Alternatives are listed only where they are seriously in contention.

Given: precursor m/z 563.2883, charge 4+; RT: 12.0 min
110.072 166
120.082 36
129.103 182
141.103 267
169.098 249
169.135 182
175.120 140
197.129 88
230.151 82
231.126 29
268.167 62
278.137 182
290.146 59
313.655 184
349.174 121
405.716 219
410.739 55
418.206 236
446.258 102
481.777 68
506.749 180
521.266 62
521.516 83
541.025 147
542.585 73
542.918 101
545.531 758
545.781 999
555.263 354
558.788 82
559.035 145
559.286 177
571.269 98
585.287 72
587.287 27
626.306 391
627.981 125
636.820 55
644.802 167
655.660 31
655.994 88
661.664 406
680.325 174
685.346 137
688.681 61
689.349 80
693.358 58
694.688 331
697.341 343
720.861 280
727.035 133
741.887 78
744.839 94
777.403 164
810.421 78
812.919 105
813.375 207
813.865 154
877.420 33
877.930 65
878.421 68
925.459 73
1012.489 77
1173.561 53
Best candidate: (carb)-ALIRKHEAFESDLAAHQDR, 0.45; (carb)-ALLRKHEAFESDLAAHQDR, 0.45
These differ only by I and L, which have the same mass.
Neutral mass: 2249.124 Da
Fragment annotation for the leading candidate:
110.072 166 imm. H
120.082 36 imm. F
129.103 182 unassigned
141.103 267 unassigned
169.098 249 unassigned
169.135 182 unassigned
175.120 140 y1
197.129 88 unassigned
230.151 82 unassigned
231.126 29 unassigned
268.167 62 unassigned
278.137 182 y4²⁺
290.146 59 y2
313.655 184 y5²⁺
349.174 121 y6²⁺
405.716 219 y7²⁺
410.739 55 unassigned
418.206 236 y3
446.258 102 b7²⁺
481.777 68 b8²⁺
506.749 180 y9²⁺
521.266 62 unassigned
521.516 83 unassigned
541.025 147 unassigned
542.585 73 y14³⁺
542.918 101 y14³⁺ iso1
545.531 758 unassigned
545.781 999 unassigned
555.263 354 y4
558.788 82 parent-H2O⁴⁺
559.035 145 parent-NH3⁴⁺
559.286 177 parent-NH3⁴⁺ iso1
571.269 98 y10²⁺
585.287 72 y15³⁺
587.287 27 unassigned
626.306 391 y5
627.981 125 unassigned
636.820 55 unassigned
644.802 167 y11²⁺
655.660 31 unassigned
655.994 88 unassigned
661.664 406 unassigned
680.325 174 y12²⁺
685.346 137 unassigned
688.681 61 unassigned
689.349 80 unassigned
693.358 58 unassigned
694.688 331 unassigned
697.341 343 y6
720.861 280 b12²⁺
727.035 133 unassigned
741.887 78 unassigned
744.839 94 y13²⁺
777.403 164 b13²⁺
810.421 78 y7
812.919 105 b14²⁺
813.375 207 y14²⁺
813.865 154 unassigned
877.420 33 y15²⁺
877.930 65 unassigned
878.421 68 unassigned
925.459 73 y8
1012.489 77 y9
1173.561 53 unassigned

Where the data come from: Species of origin: Homo sapiens. The digest was prepared with trypsin. Fragmentation mode: HCD.